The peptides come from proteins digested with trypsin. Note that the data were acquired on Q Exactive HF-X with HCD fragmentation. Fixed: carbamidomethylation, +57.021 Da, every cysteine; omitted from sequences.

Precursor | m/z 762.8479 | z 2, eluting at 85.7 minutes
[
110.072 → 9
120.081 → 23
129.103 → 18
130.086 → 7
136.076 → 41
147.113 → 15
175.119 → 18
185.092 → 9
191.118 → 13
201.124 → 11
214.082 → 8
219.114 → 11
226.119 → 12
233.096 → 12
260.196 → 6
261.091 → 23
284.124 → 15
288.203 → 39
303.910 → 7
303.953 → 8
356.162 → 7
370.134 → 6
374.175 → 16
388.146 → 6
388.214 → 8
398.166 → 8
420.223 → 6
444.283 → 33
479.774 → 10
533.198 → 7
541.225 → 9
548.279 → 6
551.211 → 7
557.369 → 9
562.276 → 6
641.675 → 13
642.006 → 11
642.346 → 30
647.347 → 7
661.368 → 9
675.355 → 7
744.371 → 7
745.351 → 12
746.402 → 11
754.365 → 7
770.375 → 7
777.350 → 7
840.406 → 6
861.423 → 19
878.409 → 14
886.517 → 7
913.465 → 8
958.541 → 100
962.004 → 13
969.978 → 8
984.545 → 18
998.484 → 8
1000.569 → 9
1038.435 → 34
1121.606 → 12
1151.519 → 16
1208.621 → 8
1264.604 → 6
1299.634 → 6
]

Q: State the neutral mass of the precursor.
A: 1523.681 Da. Working: subtract the proton mass 1.00728 from the m/z, then multiply by 2.

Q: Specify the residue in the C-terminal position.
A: The residue is arginine (R).

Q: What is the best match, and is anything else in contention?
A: {"EMLICTNMEDLR": 0.99}

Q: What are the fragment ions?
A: 175.119 -> y1 | 233.096 -> a2 | 261.091 -> b2 | 288.203 -> y2 | 356.162 -> b3-H2O | 374.175 -> b3 | 777.350 -> y6 | 878.409 -> y7 | 1038.435 -> y8 | 1151.519 -> y9 | 1264.604 -> y10